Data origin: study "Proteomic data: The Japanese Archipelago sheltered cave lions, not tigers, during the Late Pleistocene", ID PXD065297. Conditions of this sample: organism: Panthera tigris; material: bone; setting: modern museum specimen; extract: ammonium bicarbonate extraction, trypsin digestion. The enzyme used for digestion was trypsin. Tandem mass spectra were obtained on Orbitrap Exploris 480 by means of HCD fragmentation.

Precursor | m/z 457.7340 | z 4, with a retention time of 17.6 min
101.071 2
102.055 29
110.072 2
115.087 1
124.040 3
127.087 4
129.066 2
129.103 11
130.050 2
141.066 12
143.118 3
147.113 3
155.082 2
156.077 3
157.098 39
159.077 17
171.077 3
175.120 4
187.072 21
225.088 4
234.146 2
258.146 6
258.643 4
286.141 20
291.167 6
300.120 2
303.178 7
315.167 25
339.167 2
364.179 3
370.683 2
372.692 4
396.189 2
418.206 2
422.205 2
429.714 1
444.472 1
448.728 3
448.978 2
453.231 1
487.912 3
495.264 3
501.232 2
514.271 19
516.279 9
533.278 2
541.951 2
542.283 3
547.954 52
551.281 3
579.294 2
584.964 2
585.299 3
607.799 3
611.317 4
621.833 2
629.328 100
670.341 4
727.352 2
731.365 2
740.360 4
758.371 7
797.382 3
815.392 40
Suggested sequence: GETGLRGEIGNP[Oxidation]GRDGAR, 70%
Explained peaks: 547.954 (y16+++), 102.055 (imm(E)), 187.072 (b2+), 514.271 (y15+++), 159.077 (a2+), 303.178 (y3+), 372.692 (y7++), 175.120 (y1+), 607.799 (y12++), 448.728 (b9-NH3++), 495.264 (y14+++), 364.179 (y7-NH3++), 727.352 (y7-NH3+), 579.294 (y11++), 418.206 (y4+), 429.714 (y8++), 453.231 (parent-H2O++++)